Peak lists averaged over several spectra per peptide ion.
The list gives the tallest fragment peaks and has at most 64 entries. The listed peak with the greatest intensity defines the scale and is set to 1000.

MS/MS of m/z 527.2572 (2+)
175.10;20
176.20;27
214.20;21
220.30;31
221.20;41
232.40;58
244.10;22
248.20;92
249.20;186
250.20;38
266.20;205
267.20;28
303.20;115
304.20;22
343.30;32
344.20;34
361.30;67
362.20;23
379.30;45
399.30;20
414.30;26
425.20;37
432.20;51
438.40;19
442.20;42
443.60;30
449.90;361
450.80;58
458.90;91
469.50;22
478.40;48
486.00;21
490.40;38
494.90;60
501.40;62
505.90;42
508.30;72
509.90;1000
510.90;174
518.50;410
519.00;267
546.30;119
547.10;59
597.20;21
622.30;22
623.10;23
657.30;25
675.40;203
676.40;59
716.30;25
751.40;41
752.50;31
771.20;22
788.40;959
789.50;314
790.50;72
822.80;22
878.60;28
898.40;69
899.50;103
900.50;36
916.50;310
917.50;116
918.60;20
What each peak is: 175.10 y1; 303.20 y3; 432.20 y4; 546.30 y5; 675.40 y6; 788.40 y7; 916.50 y8; 458.90 y8++; 266.20 b2; 379.30 b3; 508.30 b4; 622.30 b5; 751.40 b6; 214.20 y2-H2O; 414.30 y4-H2O; 657.30 y6-H2O; 898.40 y8-H2O; 899.50 y8-NH3; 449.90 y8-H2O++; 248.20 b2-H2O; 249.20 b2-NH3; 361.30 b3-H2O; 518.50 precursor-H2O++; 676.40 y6 M+1; 789.50 y7 M+1; 900.50 y8-NH3 M+1; 917.50 y8 M+1
Leading candidate: HQLENEAGR
Reliability: 99%
Modified residues: none; Elemental formula: C42H68N16O16; Calculated monoisotopic mass: 1052.4999 Da; Explained intensity: 61%; Residues the ladder does not order: A7-G8

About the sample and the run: Taxon: Escherichia coli. Fragmentation was done with CID. Low-resolution MS/MS; allow 0.5 m/z on fragment masses.